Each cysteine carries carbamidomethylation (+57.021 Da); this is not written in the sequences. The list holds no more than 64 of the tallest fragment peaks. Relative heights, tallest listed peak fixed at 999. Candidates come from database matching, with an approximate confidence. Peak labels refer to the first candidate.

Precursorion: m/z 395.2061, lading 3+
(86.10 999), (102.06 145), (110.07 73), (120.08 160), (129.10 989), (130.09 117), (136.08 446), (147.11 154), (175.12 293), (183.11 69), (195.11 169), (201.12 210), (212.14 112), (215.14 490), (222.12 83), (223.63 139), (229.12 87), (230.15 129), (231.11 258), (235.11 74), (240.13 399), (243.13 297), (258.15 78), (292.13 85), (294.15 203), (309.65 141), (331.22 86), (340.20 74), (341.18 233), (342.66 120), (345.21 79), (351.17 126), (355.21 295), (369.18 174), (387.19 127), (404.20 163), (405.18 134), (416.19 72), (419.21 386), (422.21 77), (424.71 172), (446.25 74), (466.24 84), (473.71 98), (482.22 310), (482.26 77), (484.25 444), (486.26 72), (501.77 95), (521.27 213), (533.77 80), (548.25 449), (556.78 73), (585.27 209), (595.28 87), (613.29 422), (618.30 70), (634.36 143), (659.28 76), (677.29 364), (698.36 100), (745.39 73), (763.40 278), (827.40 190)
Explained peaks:
mz,ion
147.11,y1+
294.15,y2+
422.21,y3+
585.27,y4+
698.36,y5+
827.40,y6+
229.12,b2+
486.26,b4+
129.10,y1-H2O+
130.09,y1-NH3+
230.15,y2-CH4SO+
404.20,y3-H2O+
405.18,y3-NH3+
521.27,y4-CH4SO+
634.36,y5-CH4SO+
763.40,y6-CH4SO+
533.77,y8-H2O++
201.12,a2+
369.18,internal-EKE-H2O
387.19,internal-EKE
86.10,immonium L/I
102.06,immonium E
136.08,immonium Y
Proposed peptides:
1. VEKELYQM(+15.99)K (very high)
Modified residues: oxidation on M8 | Calculated monoisotopic mass: 1182.5955 Da | Matched intensity: 43% | Bonds covered: 7 of 8 | Measured neutral mass: 1182.596 Da | Order not shown by the fragments: V1-E2

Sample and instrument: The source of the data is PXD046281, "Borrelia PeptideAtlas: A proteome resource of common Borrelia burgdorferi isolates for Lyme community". Source organism: Borreliella burgdorferi. Experimental condition: run type: fraction series; strain: B31-5A4; extract: total proteome, high pH reversed-phase fractionation; fraction: fraction 8.